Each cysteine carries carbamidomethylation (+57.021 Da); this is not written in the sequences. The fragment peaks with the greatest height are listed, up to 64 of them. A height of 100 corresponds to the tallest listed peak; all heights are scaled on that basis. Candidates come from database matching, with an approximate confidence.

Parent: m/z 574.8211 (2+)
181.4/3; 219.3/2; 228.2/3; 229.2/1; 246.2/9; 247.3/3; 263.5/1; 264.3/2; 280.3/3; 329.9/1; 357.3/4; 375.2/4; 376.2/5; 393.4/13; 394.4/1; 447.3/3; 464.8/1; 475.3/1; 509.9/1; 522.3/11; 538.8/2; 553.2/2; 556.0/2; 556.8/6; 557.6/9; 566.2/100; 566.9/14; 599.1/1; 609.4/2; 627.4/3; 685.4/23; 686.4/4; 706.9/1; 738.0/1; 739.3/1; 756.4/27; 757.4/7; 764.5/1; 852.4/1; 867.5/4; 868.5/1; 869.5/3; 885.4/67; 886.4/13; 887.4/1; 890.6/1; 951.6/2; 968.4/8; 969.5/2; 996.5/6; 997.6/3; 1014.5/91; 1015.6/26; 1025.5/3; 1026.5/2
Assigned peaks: 280.3 is y2; 393.4 is y3; 522.3 is y4; 685.4 is y5; 885.4 is y7; 1014.5 is y8; 264.3 is b2; 627.4 is b5; 869.5 is b7; 968.4 is b8; 867.5 is y7-H2O; 996.5 is y8-H2O; 246.2 is b2-H2O; 447.3 is b4-NH3; 756.4 is b6 or y6; 566.2 is prec-H2O 2+; 394.4 is y3 13C; 686.4 is y5 13C; 886.4 is y7 13C; 969.5 is b8 13C; 1015.6 is y8 13C
Possible peptides:
1) K(+6)EEAYELVR(+6) | 99%
Chemical formula: C38[13C]12H81N13O17; Monoisotopic mass: 1147.6276 Da; Backbone bonds with an ion: 7 of 8; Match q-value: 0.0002; Organism: Mus musculus; Precursor neutral mass: 1147.628 Da

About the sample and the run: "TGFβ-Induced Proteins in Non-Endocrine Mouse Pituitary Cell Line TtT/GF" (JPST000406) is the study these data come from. The sample was taken from Mus musculus. Recorded for this sample: strain: TtT/GF; material: cultured cells; silac mix: vehicle (light) and TGFβ (heavy); fraction: fraction 5. Digest: trypsin. Recorded on LTQ Orbitrap. Fragment tolerance: 0.5 m/z.